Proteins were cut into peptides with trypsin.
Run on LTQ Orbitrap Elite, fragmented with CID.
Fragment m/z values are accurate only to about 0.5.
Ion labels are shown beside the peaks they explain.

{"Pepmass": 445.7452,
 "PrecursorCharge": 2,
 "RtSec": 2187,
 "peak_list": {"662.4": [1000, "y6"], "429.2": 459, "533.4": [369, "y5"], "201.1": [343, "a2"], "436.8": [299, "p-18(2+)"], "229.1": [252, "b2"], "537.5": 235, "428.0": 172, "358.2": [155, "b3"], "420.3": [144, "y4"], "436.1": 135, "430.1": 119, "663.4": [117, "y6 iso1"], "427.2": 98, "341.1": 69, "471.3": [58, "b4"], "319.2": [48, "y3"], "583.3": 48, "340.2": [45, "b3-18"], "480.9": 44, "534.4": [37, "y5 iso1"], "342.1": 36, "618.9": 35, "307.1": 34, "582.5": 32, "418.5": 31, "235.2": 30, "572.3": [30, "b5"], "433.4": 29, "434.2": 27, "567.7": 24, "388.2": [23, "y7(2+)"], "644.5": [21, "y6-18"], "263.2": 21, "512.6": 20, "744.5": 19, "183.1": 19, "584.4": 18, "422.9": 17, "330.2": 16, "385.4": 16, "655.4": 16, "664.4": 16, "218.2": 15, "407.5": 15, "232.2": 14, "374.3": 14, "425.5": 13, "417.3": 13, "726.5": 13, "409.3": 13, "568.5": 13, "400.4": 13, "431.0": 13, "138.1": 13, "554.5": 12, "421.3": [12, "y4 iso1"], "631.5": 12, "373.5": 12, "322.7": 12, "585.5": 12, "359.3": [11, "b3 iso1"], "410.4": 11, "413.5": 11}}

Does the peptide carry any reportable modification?
No, none.

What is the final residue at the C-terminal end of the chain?
Residue: lysine (K).

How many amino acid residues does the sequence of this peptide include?
8 residues long.

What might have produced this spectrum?
* DLELTTAK 99%

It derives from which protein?
SPOR domain-containing protein (KRQ00_003633, A0A9P4DBA7), residues 90 to 97; the same sequence is also encoded elsewhere (other genes: 7).

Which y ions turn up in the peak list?
y3, y4, y5, y6 and y7.